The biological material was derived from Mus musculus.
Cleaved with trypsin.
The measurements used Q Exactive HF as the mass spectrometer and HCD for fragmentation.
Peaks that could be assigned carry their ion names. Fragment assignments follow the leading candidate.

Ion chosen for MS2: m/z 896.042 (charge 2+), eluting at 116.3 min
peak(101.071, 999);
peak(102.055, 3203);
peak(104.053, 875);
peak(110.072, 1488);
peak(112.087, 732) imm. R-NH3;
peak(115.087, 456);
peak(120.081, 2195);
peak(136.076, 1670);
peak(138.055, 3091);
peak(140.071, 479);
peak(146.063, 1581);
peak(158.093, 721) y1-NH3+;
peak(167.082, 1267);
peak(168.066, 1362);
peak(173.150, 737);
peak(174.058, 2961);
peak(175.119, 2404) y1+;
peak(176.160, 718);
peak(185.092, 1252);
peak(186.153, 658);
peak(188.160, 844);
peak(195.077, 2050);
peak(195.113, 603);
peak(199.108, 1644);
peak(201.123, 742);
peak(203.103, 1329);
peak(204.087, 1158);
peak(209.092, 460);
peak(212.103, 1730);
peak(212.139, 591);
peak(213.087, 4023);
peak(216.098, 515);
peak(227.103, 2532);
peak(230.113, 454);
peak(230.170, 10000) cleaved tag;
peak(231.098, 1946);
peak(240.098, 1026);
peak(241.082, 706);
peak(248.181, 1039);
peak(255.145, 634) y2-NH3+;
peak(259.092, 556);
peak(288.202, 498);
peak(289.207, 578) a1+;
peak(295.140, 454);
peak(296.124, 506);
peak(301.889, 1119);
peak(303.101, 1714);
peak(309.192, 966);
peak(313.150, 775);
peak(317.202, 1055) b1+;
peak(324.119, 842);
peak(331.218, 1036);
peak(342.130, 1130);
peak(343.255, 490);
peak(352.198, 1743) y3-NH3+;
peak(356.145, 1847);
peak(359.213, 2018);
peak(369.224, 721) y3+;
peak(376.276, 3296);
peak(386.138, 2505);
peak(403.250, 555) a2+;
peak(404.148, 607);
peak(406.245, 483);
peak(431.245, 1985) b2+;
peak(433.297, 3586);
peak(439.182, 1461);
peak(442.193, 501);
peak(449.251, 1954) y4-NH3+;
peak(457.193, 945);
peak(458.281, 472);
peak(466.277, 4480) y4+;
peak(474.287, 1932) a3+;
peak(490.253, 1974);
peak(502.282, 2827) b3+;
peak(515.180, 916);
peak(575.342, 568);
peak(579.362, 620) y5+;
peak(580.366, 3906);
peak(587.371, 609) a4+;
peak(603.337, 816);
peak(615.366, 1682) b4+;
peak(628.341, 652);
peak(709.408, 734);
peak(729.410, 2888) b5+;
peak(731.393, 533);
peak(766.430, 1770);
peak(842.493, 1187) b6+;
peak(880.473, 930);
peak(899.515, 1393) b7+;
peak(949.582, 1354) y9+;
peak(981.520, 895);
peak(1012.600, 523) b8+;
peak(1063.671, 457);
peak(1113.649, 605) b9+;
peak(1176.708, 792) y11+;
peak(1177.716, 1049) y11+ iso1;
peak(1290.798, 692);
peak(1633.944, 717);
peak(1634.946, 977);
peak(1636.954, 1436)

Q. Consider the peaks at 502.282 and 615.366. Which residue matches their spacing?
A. The residue matching the gap of 113.084 is leucine or isoleucine (L/I), residue mass 113.084.

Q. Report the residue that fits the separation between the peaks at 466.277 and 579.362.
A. It works out to 113.085, which fits leucine or isoleucine (L/I) (residue mass 113.084).

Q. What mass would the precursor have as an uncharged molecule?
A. The expression (m/z − 1.00728) × 2 evaluates to 1790.069 Da.

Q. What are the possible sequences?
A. [TMT6plex]-SNAINIGLTVLPPPR (99%)

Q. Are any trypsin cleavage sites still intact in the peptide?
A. None were missed.